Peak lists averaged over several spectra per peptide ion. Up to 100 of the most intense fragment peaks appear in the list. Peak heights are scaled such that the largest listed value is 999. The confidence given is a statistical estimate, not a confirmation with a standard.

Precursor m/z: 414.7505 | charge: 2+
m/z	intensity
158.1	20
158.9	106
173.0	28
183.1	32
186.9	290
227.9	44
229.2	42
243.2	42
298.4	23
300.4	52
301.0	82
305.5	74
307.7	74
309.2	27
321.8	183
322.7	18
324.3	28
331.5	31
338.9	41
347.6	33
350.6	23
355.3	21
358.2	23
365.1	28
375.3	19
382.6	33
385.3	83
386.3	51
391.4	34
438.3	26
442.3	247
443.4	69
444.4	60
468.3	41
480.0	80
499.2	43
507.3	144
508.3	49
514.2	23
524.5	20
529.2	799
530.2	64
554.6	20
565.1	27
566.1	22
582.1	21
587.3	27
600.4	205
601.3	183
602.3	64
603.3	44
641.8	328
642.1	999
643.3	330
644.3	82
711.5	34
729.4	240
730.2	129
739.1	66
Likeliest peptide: VSISGLPR [secure]
PTMs: none
Formula: C36H65N11O11
Calculated mass: 827.4865 Da
Share of listed intensity explained: 52%
Protein match: Diguanylate cyclase DgcM (dgcM, P77302)
Protein positions: 362-369
Species: Escherichia coli
Assignments: 158.1 y1-NH3, 158.9 a2, 186.9 b2, 321.8 y6(2+), 385.3 y3, 442.3 y4, 443.4 y4 iso1, 529.2 y5, 530.2 y5 iso1, 642.1 y6, 711.5 y7-H2O, 729.4 y7

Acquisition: The sample was taken from Escherichia coli. Fragmentation | CID. The fragment scans are low resolution (about ±0.5 m/z).